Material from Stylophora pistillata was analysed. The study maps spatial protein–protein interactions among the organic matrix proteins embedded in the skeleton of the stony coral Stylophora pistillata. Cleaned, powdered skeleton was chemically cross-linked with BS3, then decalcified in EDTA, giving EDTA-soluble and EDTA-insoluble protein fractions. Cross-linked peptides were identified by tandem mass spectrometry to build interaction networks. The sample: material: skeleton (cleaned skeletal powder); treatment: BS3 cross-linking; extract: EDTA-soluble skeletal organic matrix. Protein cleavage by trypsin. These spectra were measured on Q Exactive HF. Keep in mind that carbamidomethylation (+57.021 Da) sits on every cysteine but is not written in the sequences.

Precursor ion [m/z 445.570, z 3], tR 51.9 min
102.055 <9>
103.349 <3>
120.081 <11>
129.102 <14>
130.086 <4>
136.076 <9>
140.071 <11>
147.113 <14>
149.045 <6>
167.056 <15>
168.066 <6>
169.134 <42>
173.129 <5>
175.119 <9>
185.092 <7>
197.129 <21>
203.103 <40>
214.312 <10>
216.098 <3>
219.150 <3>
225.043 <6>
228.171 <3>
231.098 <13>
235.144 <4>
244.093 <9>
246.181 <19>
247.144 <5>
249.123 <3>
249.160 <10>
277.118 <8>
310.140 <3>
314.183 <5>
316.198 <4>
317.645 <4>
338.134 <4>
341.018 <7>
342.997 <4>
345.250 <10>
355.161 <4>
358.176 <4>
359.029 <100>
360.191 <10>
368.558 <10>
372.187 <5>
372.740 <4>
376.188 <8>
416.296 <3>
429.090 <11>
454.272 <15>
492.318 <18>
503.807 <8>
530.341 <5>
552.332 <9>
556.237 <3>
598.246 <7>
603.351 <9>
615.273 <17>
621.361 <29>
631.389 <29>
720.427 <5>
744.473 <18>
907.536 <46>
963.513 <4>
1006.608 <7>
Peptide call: NEKNEVEFVVK
Est. probability: 0.99
PTMs: none
Molecular formula: C59H95N15O20
Theoretical neutral mass: 1333.6878 Da
Explained intensity: 28%
Bond coverage: 8 of 10
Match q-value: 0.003
Taxon: Stylophora pistillata
Measured neutral mass: 1333.688 Da
Order taken from the database: N1-E2, N4-E5
Peak annotations:
imm(E) 102.055
imm(F) 120.081
y(1)-H2O 129.102
y(1)-NH3 130.086
y(1) 147.113
y(3)++ 173.129
a(2) 216.098
y(2)-H2O 228.171
b(2) 244.093
y(2) 246.181
y(3) 345.250
b(3)-NH3 355.161
VEF-H2O internal 358.176
b(3) 372.187
VEF internal 376.188
y(4) 492.318
b(5)-NH3 598.246
y(5)-H2O 603.351
b(5) 615.273
y(5) 621.361
y(6) 720.427
y(8) 963.513